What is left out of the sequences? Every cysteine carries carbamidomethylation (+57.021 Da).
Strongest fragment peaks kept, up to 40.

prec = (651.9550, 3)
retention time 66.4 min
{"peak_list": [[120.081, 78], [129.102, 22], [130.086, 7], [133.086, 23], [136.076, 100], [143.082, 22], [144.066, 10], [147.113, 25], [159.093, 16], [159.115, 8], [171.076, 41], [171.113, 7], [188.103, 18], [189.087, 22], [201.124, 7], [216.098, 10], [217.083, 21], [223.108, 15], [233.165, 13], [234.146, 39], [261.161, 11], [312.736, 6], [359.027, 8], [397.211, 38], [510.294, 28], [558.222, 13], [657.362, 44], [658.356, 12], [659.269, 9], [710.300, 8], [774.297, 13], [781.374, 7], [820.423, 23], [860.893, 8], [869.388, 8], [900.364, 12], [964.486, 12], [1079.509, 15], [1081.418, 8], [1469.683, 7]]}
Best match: N(+0.98)TPPTM(+15.99)DTDGSYFLYSK - 80%; or N(+0.98)TP(+15.99)PTMDTDGSYFLYSK - 5%; or N(+0.98)TPP(+15.99)TMDTDGSYFLYSK - 5%
The fragments leave the site open.
Peak annotations under the best match:
  147.11 y1
  234.15 y2
  397.21 y3
  510.29 y4
  657.36 y5
  820.42 y6
  964.49 y8
  1079.51 y9
  869.39 y15²⁺
  217.08 b2
  659.27 b6
  774.30 b7
  129.10 y1-H2O
  130.09 y1-NH3
  710.30 b7-CH4SO
  189.09 a2
  233.17 int(FL-CO)
  261.16 int(FL)
  558.22 int(PPTM(+15.99)D)
  120.08 imm(F)
  136.08 imm(Y)

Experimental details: Source species: Homo sapiens. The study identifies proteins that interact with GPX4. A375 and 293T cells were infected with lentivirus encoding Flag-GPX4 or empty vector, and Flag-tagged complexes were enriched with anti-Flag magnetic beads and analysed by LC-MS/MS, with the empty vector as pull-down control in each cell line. Cells lysed in NP40 buffer with protease/phosphatase inhibitors; 250 µg lysate incubated with anti-Flag magnetic beads, washed, bound proteins resolved by SDS-PAGE; LC-MS/MS on LTQ Orbitrap. Conditions of this sample: strain: A375; material: cell lysate; genotype: overexpression of Flag-GPX4; extract: anti-Flag immunoprecipitation. The proteins were cleaved with trypsin. The spectra come from LTQ Orbitrap, and fragmentation was by HCD.